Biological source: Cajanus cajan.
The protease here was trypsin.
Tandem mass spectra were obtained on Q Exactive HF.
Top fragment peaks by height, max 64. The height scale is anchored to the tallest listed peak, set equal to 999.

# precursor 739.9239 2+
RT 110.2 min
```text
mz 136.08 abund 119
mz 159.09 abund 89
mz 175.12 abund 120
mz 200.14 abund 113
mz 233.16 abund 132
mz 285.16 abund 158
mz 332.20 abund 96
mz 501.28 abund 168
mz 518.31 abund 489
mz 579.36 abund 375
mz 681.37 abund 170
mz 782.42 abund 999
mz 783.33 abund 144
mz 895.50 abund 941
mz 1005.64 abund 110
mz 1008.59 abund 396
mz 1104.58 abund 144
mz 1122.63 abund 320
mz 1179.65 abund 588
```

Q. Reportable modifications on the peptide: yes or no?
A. No, none to report.

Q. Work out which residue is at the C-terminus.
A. Residue: arginine (R).

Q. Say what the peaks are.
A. 175.12 [y1]; 518.31 [y4]; 681.37 [y5]; 782.42 [y6]; 895.50 [y7]; 1008.59 [y8]; 1122.63 [y9]; 1179.65 [y10]; 501.28 [y4-NH3]; 285.16 [internal LGN]; 136.08 [immonium Y]

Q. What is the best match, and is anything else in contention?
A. VSLGNLLTYPFVR
ID confidence: 0.99
Next best: none

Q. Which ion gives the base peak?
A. Assignment for m/z 782.42: y6, i.e. the last 6 residues (TYPFVR), charge 1+.